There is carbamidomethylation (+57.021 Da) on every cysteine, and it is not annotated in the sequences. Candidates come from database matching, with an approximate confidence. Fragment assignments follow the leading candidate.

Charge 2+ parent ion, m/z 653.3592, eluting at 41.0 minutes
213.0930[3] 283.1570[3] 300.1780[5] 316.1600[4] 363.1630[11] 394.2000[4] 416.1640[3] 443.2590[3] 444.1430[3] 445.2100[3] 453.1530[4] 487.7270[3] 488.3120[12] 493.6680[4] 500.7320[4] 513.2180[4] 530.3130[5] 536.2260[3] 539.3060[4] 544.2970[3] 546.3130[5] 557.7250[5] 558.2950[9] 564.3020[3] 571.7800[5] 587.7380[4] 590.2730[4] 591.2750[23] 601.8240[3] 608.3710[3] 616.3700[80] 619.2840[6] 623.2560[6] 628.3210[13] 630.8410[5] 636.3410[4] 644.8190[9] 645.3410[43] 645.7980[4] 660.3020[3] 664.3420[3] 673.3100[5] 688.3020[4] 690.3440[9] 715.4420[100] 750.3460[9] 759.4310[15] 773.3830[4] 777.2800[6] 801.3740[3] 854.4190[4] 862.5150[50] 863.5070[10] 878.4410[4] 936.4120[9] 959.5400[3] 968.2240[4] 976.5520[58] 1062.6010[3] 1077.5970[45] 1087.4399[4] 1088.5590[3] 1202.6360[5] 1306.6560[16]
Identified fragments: 715.4420 -> y(6); 616.3700 -> y(5); 976.5520 -> y(8); 862.5150 -> y(7); 1077.5970 -> y(9); 591.2750 -> b(5); 488.3120 -> y(4); 363.1630 -> internal TNF; 690.3440 -> b(6); 673.3100 -> b(6)-NH3; 300.1780 -> y(5)-NH3++; 539.3060 -> y(9)++; 801.3740 -> b(7)-NH3; 959.5400 -> y(8)-NH3
Suggested sequence: DITNFVQSLLR
Probability: 0.99
PTMs: none | Monoisotopic mass: 1304.7089 Da | Explained intensity: 58% | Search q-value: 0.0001 | Protein match: Actin-related protein 3 (PDIGIT_LOCUS901, A0A9W4U498) | Protein positions: 224-234 | Organism: Periconia digitata | Measured neutral mass: 1304.704 Da | Order not fixed by the main ion series: D1-I2, S8-R11

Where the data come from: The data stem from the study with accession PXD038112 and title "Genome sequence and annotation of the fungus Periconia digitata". The sample comes from Periconia digitata. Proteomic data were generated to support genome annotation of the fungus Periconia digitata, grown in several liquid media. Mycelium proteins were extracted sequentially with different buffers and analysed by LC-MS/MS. Mycelium ground in liquid nitrogen, sequential Tris/NaCl/urea/guanidine extraction, reduction, alkylation, trypsin digestion, C18 cleanup; nanoUHPLC timsTOF Pro PASEF DDA, Aurora C18 column, 57 min gradient. Digest: trypsin. Instrument for these spectra: timsTOF Pro.